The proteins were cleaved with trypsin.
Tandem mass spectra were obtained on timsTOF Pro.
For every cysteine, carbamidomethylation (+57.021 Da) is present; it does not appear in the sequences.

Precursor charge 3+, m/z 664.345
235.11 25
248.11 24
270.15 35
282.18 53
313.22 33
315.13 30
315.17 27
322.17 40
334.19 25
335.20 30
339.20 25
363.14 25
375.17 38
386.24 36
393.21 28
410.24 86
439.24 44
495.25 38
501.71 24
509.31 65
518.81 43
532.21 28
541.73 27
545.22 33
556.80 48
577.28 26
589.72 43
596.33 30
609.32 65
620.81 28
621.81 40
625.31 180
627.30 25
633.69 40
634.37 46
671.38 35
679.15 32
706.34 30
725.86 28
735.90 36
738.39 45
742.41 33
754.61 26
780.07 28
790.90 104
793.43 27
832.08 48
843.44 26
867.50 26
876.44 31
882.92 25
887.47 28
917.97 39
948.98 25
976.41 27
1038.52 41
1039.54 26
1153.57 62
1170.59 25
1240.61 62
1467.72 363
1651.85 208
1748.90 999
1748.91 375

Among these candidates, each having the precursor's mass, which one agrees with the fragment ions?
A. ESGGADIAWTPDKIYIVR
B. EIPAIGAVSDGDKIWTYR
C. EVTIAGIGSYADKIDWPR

B - EIPAIGAVSDGDKIWTYR. The counts of b and y ions that match are 0 for A, 12 for B and 0 for C.

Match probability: 99%
Explained peaks: 282.18: int. IPA; 315.17: int. GAVS; 322.17: b3-18; 339.20: int. PAIG; 393.21: b4-18; 410.24: int. PAIGA; 439.24: y3; 509.31: int. PAIGAV; 577.28: y9(2+); 620.81: y10(2+); 625.31: y4; 634.37: b7-18; 725.86: y13-17(2+); 738.39: y5; 790.90: y14(2+); 1038.52: y8; 1153.57: y9; 1240.61: y10; 1467.72: y13; 1651.85: y15; 1748.90: y16